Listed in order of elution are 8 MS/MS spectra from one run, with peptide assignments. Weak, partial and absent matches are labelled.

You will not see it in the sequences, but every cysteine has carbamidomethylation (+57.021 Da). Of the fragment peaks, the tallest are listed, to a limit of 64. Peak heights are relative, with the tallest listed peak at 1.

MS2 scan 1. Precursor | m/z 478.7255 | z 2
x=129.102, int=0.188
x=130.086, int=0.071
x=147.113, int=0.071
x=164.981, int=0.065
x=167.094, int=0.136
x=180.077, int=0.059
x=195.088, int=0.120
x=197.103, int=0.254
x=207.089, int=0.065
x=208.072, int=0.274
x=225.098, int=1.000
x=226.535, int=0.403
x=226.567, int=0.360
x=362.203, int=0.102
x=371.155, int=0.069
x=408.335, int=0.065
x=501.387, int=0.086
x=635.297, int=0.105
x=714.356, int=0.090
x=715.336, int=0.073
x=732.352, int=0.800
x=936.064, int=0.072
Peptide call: SHPSGESQK
Assignment confidence: 85%
Elemental formula: C38H61N13O16; Observed mass: 955.436 Da; Order not shown by the fragments: S1-H2, S4-E6, S7-Q8
Peak labels: 147.11 = y1 +K, 362.20 = y3 +SQ, 635.30 = y6 +SGE, 732.35 = y7 +P, 225.10 = b2 +SH, 129.10 = y1-H2O, 130.09 = y1-NH3, 207.09 = b2-H2O, 197.10 = a2, 371.16 = PSGE internal

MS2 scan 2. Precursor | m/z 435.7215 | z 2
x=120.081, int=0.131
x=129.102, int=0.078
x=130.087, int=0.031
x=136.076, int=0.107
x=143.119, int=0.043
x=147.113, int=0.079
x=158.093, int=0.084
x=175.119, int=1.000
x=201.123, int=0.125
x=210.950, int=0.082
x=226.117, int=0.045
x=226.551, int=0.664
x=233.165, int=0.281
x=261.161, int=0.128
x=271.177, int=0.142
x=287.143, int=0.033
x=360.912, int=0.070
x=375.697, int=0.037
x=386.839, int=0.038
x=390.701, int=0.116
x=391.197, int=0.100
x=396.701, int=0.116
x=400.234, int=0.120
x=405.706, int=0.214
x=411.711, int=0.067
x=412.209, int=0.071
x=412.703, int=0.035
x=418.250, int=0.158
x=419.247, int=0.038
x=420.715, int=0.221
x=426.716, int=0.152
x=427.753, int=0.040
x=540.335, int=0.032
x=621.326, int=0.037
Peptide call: none found
Observed mass: 869.428 Da

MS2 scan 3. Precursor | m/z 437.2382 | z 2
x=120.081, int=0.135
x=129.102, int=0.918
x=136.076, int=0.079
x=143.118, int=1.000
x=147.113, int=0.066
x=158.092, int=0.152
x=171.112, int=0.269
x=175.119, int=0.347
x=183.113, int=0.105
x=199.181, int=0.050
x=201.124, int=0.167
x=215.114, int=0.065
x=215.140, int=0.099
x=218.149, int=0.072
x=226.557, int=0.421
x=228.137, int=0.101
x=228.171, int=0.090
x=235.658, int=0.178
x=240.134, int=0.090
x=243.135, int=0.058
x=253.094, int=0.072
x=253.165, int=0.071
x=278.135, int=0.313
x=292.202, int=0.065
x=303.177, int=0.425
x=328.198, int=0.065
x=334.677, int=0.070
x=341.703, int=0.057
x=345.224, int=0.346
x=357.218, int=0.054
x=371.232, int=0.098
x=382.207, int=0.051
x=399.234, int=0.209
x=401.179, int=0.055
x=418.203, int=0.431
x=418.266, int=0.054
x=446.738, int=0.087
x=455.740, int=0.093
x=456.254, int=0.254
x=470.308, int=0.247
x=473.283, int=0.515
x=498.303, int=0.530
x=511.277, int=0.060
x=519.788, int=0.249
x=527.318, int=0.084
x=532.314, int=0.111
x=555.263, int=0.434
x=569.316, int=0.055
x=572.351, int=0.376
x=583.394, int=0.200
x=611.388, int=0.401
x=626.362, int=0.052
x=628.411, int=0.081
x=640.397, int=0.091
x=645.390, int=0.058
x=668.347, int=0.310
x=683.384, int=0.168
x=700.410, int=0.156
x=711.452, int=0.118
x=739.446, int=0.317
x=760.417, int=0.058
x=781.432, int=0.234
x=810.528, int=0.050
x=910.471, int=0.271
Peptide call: [+42.0106]-ADINTVAK
Assignment confidence: 90%
Elemental formula: C37H64N10O14; Observed mass: 872.462 Da; Order not shown by the fragments: T5-V6
Peak labels: 147.11 = y1 +K, 218.15 = y2 +A, 418.27 = y4 +TV, 532.31 = y5 +N, 645.39 = y6 +I, 760.42 = y7 +D, 129.10 = y1-H2O, 201.12 = y2-NH3
Probably co-isolated: GIVKEIIHDAGR, charge 3, m/z 436.59; its peaks: 171.11 = b2, 175.12 = y1, 303.18 = y3, 418.20 = y4, 527.32 = b5, 555.26 = y5, 668.35 = y6, 781.43 = y7, 910.47 = y8

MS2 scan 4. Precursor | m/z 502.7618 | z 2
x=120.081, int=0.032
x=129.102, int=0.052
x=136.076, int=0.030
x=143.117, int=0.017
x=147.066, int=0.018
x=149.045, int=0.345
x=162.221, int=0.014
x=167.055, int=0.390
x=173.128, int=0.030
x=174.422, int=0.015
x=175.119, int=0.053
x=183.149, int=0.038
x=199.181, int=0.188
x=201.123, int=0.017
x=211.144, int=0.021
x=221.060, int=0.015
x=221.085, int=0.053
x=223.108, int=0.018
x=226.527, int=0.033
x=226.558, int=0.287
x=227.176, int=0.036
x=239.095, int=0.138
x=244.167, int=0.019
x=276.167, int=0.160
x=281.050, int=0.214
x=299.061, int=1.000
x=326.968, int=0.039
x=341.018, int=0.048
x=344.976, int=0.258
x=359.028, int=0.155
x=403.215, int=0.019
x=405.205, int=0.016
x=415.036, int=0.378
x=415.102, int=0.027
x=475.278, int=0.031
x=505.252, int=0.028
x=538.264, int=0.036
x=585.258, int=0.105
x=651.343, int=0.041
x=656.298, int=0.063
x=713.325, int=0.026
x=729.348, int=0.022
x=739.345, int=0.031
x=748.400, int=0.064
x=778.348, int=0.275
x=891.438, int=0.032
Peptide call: LIGSEGWSR
Assignment confidence: 55%
Observed mass: 1003.509 Da
Peak labels: 175.12 = y1 +R, 505.25 = y4 +GWS, 778.35 = y7 +GSE, 891.44 = y8 +I, 227.18 = b2 +LI, 199.18 = a2
Probably co-isolated: RSEPDATPLFDTR, charge 3, m/z 502.25; its peaks: 276.17 = y2, 538.26 = y4, 651.34 = y5, 656.30 = b6, 748.40 = y6

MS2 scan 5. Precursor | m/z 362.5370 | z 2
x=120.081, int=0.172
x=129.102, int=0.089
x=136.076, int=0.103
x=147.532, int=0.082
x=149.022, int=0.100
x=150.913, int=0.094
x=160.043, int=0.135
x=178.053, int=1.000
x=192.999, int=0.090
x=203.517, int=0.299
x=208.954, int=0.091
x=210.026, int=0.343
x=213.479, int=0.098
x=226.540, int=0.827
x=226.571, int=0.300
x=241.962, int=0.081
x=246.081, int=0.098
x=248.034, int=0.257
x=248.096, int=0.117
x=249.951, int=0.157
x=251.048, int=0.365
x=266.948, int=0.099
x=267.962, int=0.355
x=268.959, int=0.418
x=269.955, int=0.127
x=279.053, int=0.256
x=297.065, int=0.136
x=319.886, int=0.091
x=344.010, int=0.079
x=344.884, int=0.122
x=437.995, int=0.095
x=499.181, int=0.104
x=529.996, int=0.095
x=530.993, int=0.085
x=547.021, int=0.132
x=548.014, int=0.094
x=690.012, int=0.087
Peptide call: none found
Observed mass: 723.059 Da

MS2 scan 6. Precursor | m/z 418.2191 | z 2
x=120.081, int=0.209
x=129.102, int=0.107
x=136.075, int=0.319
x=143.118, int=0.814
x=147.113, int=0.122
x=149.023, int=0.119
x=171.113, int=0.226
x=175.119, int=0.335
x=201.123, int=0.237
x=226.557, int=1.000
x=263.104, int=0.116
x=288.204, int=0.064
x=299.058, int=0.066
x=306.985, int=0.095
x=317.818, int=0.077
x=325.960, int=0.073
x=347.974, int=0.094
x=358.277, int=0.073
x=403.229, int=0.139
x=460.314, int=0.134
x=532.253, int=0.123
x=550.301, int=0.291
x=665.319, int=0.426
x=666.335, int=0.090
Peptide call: GLDFIDR
Assignment confidence: 70%
Observed mass: 834.424 Da
Peak labels: 175.12 = y1 +R, 403.23 = y3 +ID, 550.30 = y4 +F, 665.32 = y5 +D, 171.11 = b2 +GL, 143.12 = a2, 263.10 = DF internal, 120.08 = imm. F

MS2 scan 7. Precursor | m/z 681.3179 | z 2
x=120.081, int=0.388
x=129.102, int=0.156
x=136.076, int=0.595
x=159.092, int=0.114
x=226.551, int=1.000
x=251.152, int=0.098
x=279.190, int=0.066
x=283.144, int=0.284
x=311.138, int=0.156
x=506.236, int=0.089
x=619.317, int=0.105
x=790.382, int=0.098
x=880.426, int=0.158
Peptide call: YFGNPEAAHLWG
Assignment confidence: 60%
Observed mass: 1360.621 Da
Peak labels: 880.43 = y8, 311.14 = b2 +YF, 283.14 = a2, 251.15 = HL internal, 506.24 = PEAAH internal, 619.32 = PEAAHL internal, 120.08 = imm. F, 136.08 = imm. Y, 159.09 = imm. W

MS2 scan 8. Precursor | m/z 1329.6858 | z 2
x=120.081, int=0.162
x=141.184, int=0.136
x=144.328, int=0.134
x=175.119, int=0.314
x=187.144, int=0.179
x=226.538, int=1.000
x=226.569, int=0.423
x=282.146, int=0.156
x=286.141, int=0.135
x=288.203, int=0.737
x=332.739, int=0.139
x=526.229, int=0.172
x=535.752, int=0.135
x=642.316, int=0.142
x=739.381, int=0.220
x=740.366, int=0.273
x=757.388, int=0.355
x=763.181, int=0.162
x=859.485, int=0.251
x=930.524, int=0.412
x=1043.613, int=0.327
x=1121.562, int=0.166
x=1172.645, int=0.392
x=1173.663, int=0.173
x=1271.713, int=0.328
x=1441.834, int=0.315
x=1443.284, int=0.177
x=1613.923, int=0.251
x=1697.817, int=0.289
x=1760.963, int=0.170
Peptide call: unknown
Observed mass: 2657.357 Da

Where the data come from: Sampled organism(s): Fomitopsis pinicola. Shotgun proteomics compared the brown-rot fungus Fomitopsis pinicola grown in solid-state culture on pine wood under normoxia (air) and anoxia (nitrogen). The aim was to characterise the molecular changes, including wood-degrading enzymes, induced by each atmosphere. Proteolysis: trypsin. Run on Orbitrap Exploris 480.